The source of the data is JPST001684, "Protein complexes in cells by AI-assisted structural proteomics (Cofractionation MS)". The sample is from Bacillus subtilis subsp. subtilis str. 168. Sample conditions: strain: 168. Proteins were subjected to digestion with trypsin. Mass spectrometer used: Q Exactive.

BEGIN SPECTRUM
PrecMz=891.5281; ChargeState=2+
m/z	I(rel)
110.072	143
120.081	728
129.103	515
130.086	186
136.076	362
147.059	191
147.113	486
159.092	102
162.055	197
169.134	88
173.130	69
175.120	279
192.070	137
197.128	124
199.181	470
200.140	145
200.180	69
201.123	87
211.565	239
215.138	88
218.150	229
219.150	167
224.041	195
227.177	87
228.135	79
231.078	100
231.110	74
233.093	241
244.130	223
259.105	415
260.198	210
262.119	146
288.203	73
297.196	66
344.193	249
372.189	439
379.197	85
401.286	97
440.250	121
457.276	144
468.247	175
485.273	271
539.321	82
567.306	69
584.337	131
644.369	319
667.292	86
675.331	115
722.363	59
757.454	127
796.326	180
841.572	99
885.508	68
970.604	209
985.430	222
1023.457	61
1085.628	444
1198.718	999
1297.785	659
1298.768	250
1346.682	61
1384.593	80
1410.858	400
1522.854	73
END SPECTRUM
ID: GSNLLVLDEGIRGVVIK
Match confidence: confident, 99%
Theoretical neutral mass: 1781.0411 Da
Intensity explained: 47%
Bonds covered: 9 of 16
Protein match: UDP-N-acetylenolpyruvoylglucosamine reductase (murB, P18579)
Organism: Bacillus subtilis
Observed mass: 1781.042 Da
Assignments:
m/z 129.103: y1-H2O
m/z 130.086: y1-NH3
m/z 147.113: y1
m/z 231.110: a3
m/z 259.105: b3
m/z 260.198: y2
m/z 344.193: a4
m/z 372.189: b4
m/z 457.276: a5
m/z 468.247: b5-NH3
m/z 485.273: b5
m/z 567.306: b6-NH3
m/z 584.337: b6
m/z 841.572: y8
m/z 970.604: y9
m/z 1085.628: y10
m/z 1198.718: y11
m/z 1297.785: y12
m/z 1410.858: y13
m/z 1522.854: b15